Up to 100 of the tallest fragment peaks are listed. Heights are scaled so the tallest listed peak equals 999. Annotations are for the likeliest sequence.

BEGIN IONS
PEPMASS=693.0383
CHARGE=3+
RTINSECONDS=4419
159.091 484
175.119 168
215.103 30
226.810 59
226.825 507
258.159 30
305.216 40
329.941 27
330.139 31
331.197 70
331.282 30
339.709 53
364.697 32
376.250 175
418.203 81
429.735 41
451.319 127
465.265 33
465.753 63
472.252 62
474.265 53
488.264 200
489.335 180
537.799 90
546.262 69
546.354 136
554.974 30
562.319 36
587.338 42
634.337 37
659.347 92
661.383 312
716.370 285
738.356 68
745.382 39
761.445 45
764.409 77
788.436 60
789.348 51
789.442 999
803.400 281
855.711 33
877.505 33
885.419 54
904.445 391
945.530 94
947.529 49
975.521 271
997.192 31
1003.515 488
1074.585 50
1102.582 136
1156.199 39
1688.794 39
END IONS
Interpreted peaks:
m/z 159.091: Imm-W
m/z 175.119: y1
m/z 305.216: intact tag
m/z 330.139: y3-NH3
m/z 376.250: b1
m/z 418.203: y4
m/z 489.335: b2
m/z 546.262: y5
m/z 546.354: b3
m/z 659.347: y6
m/z 661.383: b4
m/z 716.370: y7
m/z 761.445: a5
m/z 789.442: b5
m/z 803.400: y8
m/z 904.445: y9
m/z 947.529: a6
m/z 975.521: b6
m/z 1003.515: y10
m/z 1074.585: b7
m/z 1102.582: y11
Suggested sequence: [TMTpro]-AIGDQWVVTSGLQAGDR
Est. probability: 99%
Modified residues: a TMTpro tag on the N-terminus; Intensity explained: 68%; Cleavages seen: 14 of 16; Order not shown by the fragments: A14-D16

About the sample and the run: Peptides were produced with trypsin as the protease. Mass spectrometer: Orbitrap Fusion Lumos.